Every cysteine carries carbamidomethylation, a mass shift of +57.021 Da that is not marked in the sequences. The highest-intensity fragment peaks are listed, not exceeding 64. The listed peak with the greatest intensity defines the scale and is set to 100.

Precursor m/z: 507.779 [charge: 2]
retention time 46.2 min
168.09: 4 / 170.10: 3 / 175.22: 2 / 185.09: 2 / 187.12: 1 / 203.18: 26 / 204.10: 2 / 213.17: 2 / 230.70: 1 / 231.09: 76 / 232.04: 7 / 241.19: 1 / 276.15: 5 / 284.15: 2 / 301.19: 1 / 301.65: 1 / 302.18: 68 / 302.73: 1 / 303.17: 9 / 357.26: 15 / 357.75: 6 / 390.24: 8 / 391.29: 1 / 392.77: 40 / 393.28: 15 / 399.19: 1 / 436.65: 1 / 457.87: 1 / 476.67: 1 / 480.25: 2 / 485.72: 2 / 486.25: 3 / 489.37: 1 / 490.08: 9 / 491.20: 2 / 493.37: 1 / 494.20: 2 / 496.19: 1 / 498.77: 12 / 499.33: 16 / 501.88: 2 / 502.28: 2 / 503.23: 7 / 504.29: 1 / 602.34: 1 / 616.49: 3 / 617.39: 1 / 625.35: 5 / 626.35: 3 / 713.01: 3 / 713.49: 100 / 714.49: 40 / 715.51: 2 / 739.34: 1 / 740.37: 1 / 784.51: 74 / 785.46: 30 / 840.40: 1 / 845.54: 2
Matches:
1) TEAPLLNTR [0.99]
Modifications: none | Elemental formula: C43H75N13O15 | Share of listed intensity explained: 82% | Backbone bonds with an ion: 6 of 8 | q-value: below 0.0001 | From protein: NADH dehydrogenase subunit 11 (AB1Y20_017134, A0AB34ICG3) | Protein positions: 432-440 | Taxon: Prymnesium parvum | Observed mass: 1013.543 Da | Order not shown by the fragments: T1-E2, T8-R9
Peak assignments: 276.15: y2 | 390.24: y3 | 503.23: y4 | 616.49: y5 | 713.49: y6 | 357.26: y6 2+ | 784.51: y7 | 392.77: y7 2+ | 231.09: b2 | 302.18: b3 | 625.35: b6 | 486.25: y4-NH3 | 284.15: b3-H2O | 494.20: b5-H2O | 203.18: a2 | 498.77: p-H2O 2+ | 391.29: y3 13C | 504.29: y4 13C | 617.39: y5 13C | 626.35: b6 13C | 714.49: y6 13C | 785.46: y7 13C

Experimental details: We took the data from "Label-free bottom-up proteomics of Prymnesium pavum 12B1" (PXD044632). The sample was sourced from Prymnesium parvum. Sample details: strain: 12B1; material: lyophilized cell pellet; extract: tryptic peptides (urea/SDS lysate). Digestion was done with trypsin. Data were collected with CID fragmentation on Orbitrap Fusion. Fragments were measured at unit resolution, so match them within 0.5 m/z.